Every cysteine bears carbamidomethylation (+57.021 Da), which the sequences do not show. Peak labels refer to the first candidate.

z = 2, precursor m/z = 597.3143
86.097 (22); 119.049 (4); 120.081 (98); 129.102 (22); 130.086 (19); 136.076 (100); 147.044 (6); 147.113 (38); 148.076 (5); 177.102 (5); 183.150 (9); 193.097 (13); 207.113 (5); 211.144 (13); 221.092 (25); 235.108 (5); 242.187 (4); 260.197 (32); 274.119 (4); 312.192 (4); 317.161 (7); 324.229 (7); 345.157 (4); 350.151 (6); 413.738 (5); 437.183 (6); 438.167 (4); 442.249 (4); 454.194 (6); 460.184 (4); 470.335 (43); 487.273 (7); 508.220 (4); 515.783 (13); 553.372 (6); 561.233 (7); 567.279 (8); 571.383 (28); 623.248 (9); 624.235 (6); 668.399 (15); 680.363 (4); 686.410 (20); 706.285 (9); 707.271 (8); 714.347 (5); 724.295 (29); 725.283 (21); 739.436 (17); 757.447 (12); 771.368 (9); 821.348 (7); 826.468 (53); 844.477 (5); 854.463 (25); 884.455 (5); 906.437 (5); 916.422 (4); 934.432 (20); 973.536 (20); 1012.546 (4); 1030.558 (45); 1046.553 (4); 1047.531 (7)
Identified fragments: nothing assigned
Top candidate: no reliable match
Precursor neutral mass: 1192.614 Da

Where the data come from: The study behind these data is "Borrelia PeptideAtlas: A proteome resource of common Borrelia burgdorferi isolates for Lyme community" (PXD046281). The sample derives from Borreliella burgdorferi. Sample details: run type: fraction series; strain: B31-5A4; extract: total proteome, high pH reversed-phase fractionation; fraction: fraction 3.